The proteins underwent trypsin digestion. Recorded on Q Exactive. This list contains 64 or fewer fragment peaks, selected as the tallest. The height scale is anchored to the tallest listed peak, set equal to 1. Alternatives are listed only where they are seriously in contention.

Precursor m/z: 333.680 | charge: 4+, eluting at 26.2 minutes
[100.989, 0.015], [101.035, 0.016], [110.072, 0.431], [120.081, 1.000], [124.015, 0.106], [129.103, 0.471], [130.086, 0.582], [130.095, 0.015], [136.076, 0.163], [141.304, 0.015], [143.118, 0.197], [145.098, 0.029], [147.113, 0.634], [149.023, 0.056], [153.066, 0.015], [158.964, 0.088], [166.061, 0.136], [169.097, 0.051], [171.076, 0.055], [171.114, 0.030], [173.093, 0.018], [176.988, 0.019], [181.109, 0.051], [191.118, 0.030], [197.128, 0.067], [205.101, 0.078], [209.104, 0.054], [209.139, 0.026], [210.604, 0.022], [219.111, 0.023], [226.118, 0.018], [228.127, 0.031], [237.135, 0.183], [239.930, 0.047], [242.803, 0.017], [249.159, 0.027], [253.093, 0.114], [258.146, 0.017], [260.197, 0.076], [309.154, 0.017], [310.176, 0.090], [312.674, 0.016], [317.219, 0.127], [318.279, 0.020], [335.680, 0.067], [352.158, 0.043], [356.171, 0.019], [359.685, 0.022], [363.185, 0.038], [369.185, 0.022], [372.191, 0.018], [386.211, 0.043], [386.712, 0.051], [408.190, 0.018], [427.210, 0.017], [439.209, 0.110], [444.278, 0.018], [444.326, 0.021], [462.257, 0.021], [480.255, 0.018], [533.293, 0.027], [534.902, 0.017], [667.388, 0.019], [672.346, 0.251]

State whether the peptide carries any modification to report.
Modifications to report: none.

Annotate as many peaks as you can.
* 120.08 = imm. F
* 147.11 = y1
* 130.09 = y1-NH3
* 129.10 = y1-H2O
* 110.07 = imm. H
* 143.12 = int(GI-CO)
* 237.14 = b2
* 317.22 = y3
* 253.09 = int(HD)
* 260.20 = y2
* 352.16 = b3
* 191.12 = int(AF-CO)
* 171.11 = int(GI)
* 145.10 = int(TA-CO)
* 533.29 = y5
* 209.14 = a2
* 219.11 = int(AF)
* 173.09 = int(TA)
* 480.26 = b4
* 258.15 = y5-H2O^2+

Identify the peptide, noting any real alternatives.
VHDKTAFDTGIK
Chance of being right: 99%

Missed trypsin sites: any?
After K4; 1 in total.

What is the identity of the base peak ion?
m/z 120.081: imm. F, the immonium ion of phenylalanine.